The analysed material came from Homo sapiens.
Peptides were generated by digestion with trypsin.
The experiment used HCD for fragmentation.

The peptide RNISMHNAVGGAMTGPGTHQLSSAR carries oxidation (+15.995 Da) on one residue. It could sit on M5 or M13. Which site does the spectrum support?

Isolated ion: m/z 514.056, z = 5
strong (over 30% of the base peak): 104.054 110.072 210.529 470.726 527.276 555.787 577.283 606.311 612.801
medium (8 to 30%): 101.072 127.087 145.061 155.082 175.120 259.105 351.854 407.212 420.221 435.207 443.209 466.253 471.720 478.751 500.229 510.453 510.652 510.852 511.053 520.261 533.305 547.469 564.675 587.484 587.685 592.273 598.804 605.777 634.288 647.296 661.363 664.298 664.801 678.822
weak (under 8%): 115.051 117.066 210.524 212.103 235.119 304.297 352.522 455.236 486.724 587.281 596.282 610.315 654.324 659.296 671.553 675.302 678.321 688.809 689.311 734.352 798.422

RNISM(+15.99)HNAVGGAMTGPGTHQLSSAR, modified at M5. Judged by b8++ at 470.726, b11++ at 577.283 and b12++ at 612.801, the fit is to M5 and not to M13.

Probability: 99%
Annotation:
175.12: y1
420.22: y4
533.31: y5
661.36: y6
798.42: y7
478.75: y9++
527.28: y10++
351.85: y10+++
555.79: y11++
606.31: y12++
435.21: b7++
470.73: b8++
520.26: b9++
577.28: b11++
612.80: b12++
678.32: b13++
510.45: precursor-H2O^5
510.65: precursor-NH3^5
115.05: int. GG
127.09: int. GP-CO
155.08: int. GP
212.10: int. GPG
101.07: immonium Q
104.05: immonium M
110.07: immonium H
510.85: precursor-NH3^5 iso1
511.05: precursor-NH3^5 iso2